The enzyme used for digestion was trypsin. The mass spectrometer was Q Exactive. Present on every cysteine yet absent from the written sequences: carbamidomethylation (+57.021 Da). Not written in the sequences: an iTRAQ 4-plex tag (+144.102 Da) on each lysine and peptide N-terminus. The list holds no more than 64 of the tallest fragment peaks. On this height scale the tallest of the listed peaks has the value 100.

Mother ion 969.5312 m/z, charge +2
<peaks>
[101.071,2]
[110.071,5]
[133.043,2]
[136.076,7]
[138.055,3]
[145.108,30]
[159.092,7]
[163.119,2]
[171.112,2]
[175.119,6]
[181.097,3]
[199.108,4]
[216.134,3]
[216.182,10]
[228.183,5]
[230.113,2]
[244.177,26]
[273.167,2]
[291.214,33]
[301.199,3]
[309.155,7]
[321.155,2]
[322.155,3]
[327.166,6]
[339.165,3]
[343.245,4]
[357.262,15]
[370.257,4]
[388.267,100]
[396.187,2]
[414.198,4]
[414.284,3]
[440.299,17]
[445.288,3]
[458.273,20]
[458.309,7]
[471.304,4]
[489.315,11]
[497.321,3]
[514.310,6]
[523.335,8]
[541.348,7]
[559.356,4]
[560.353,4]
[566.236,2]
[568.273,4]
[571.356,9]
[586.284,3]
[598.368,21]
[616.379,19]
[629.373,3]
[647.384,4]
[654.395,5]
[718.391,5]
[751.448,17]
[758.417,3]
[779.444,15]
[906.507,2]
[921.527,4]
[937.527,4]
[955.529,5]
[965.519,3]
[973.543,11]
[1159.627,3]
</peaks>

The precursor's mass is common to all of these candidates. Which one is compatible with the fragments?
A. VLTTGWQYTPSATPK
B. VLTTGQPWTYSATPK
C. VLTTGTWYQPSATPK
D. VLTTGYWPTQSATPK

Answer D: VLTTGYWPTQSATPK.

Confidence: 0.99
Identified fragments: {"y1": 291.214, "y2": 388.267, "y3": 489.315, "y4": 560.353, "y5": 647.384, "y8": 973.543, "y9": 1159.627, "b1": 244.177, "b2": 357.262, "b3": 458.309, "b4": 559.356, "b5": 616.379, "b6": 779.444, "b7": 965.519, "y2-H2O": 370.257, "y3-H2O": 471.304, "y5-H2O": 629.373, "y6-NH3": 758.417, "y8-H2O": 955.529, "b3-H2O": 440.299, "b4-H2O": 541.348, "b5-H2O": 598.368, "a1": 216.182, "a6": 751.448, "a7": 937.527, "internal PT-CO": 171.112, "internal PT-H2O": 181.097, "internal PT": 199.108, "internal TQ": 230.113, "internal PTQ-H2O": 309.155, "internal PTQ": 327.166, "internal PTQS": 414.198, "internal PTQSAT": 586.284, "immonium Q": 101.071, "immonium Y": 136.076, "immonium W": 159.092, "tag ion": 145.108}